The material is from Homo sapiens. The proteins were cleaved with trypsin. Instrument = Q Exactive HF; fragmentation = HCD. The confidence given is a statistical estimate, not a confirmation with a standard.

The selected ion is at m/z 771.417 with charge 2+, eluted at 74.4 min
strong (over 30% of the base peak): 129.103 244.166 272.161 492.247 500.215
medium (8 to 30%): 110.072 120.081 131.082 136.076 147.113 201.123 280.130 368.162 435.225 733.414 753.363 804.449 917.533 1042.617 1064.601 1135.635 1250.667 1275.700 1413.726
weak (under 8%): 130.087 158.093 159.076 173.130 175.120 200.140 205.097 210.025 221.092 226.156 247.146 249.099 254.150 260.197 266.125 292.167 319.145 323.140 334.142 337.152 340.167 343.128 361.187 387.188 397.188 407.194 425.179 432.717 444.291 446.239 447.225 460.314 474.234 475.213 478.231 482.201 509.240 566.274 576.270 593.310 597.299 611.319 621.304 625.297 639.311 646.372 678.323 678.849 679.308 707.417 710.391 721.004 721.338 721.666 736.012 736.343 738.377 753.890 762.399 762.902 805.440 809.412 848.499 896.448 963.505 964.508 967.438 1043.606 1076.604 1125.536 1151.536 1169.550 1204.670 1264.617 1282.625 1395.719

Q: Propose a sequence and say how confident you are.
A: KYDAFLASE[+57.0215]SLIK (probable)

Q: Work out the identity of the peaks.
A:
mz,ion
272.161,internal LAS
129.103,y1-H2O
136.076,Y immonium
120.081,F immonium
1250.667,y11
804.449,y7
917.533,y8
1413.726,y12
1064.601,y9
147.113,y1
733.414,y6
1135.635,y10
1282.625,b11
130.087,y1-NH3
260.197,y2
447.225,internal DAFL
254.150,internal LAS-H2O
460.314,y4
738.377,b6
625.297,b5
1169.550,b10
407.194,b3
292.167,b2
762.902,prec-NH3++
646.372,y5
1151.536,b10-H2O
478.231,b4
387.188,internal E[+57.0215]SL
1264.617,b11-H2O
1395.719,b12
710.391,a6
576.270,b10-H2O++
896.448,b8
334.142,internal DAF

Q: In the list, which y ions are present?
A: y1, y2, y4, y5, y6, y7, y8, y9, y10, y11 and y12.

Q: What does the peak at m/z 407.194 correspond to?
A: It is b3 at m/z 407.194: the first 3 residues (KYD), charge 1+.

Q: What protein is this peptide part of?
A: Large ribosomal subunit protein uL1 (RPL10A, P62906), residues 106 to 118.

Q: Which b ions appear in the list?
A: b2, b3, b4, b5, b6, b8, b10, b11 and b12.